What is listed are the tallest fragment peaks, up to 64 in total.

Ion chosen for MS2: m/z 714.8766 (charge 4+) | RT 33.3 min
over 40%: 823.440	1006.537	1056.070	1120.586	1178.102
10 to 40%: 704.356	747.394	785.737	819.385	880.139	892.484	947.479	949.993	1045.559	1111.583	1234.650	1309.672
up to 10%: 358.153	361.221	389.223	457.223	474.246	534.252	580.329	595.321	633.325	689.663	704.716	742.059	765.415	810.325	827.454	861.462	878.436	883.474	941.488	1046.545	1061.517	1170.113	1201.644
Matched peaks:
y5 534.252
y6 633.325
y7 704.356
y8 819.385
y9 947.479
y9(2+) 474.246
y10 1046.545
y11(2+) 580.329
y16(2+) 892.484
y16(3+) 595.321
y17(2+) 949.993
y18(2+) 1006.537
y19(2+) 1056.070
y20(2+) 1120.586
y20(3+) 747.394
y21(2+) 1178.102
y21(3+) 785.737
y22(2+) 1234.650
y22(3+) 823.440
y24(3+) 880.139
b4 389.223
b20(3+) 742.059
y16-18(2+) 883.474
y17-17(2+) 941.488
y20-18(2+) 1111.583
a4 361.221
Best candidate: AFGIIDEVIDERPLELVKDAVGNESK
Match confidence: probable, 90%
Modifications: none; Calculated mass: 2855.4917 Da; Mass error: -5.0 ppm; Intensity explained: 87%; Measured neutral mass: 2855.477 Da

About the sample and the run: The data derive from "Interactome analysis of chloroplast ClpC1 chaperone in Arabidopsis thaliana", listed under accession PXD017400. Sampled organism(s): Arabidopsis thaliana. Sample conditions: material: rosette leaf, StrepTactin affinity eluate. Enzyme: trypsin. Analysis was carried out on Q Exactive.